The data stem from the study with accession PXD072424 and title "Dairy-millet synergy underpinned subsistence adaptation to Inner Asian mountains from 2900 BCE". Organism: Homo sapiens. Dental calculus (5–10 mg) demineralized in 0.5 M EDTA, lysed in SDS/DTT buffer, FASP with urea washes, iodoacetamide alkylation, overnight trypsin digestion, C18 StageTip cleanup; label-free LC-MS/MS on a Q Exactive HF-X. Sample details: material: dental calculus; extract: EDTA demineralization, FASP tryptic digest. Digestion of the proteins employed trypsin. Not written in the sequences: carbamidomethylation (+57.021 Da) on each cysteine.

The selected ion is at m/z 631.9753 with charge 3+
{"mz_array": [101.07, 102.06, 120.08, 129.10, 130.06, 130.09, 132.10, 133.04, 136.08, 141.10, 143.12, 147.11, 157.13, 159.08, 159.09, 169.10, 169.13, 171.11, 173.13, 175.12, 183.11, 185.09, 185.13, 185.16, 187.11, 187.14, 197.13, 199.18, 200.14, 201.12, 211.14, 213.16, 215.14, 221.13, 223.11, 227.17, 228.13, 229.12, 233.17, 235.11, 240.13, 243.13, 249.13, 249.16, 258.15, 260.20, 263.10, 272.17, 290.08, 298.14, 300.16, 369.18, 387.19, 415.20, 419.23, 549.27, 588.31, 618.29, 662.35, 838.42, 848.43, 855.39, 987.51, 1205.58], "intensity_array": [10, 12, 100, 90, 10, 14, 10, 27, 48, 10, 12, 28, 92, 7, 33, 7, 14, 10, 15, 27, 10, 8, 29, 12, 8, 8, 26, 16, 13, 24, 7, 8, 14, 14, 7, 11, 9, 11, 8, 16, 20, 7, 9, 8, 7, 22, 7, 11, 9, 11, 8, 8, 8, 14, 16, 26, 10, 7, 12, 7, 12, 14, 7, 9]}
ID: ALCSEKLDQ[+0.9840]WLCEKL - good, 95%
Mods: deamidation on Q9 | Formula: C82H132N20O27S2 | Mass error: +1.5 ppm | Matched intensity: 27% | Backbone bonds with an ion: 7 of 14 | From protein: Alpha-lactalbumin (LALBA, P00711) | Protein positions: 128-142 | Residues the ladder does not order: A1-L2, C3-K6, L7-Q9, C12-E13
Peak identities:
imm E: 102.06
y1: 132.10
imm C(cam): 133.04
a2: 157.13
imm W: 159.09
b2: 185.13
y2: 260.20
y4: 549.27
y5: 662.35
y6: 848.43
y13 2+: 855.39
y9: 1205.58